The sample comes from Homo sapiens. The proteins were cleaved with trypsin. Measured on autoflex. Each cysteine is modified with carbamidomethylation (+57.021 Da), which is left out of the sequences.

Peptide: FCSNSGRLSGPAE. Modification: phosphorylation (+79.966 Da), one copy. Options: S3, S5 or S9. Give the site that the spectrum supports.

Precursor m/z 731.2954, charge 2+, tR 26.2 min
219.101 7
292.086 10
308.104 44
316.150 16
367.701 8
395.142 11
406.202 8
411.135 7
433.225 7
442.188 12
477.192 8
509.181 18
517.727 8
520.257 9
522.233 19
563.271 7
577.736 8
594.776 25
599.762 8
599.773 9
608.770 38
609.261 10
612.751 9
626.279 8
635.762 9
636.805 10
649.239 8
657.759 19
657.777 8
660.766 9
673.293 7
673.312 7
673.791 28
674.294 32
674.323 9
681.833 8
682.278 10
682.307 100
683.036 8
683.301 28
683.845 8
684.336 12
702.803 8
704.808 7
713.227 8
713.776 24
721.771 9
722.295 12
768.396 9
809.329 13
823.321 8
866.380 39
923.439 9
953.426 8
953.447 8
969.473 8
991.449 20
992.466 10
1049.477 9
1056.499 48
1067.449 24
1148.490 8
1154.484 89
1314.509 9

Site assignment: S9 (FCSNSGRLS[Phospho]GPAE). Evidence: b7+ at 809.329 and y8+ at 866.380. Fits S9. Does not fit S5. Compatible with b4+ at 509.181, y8+ at 866.380 and y10+ at 1067.449: S9. Not compatible: S3.

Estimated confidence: firm, 99%
Explained peaks:
  219.10 y2+
  308.10 b2+
  316.15 y3+
  395.14 b3+
  442.19 y5-H3PO4+
  509.18 b4+
  577.74 y11++
  608.77 b12-H3PO4++
  649.24 y12-NH3++
  657.76 y12++
  657.78 b12++
  682.31 precursor-H3PO4++
  722.30 precursor-H2O++
  768.40 y8-H3PO4+
  809.33 b7+
  866.38 y8+
  953.43 y9+
  969.47 y10-H3PO4+
  991.45 b9-H3PO4+
  1056.50 y11-H3PO4+
  1067.45 y10+
  1154.48 y11+
  1314.51 b12+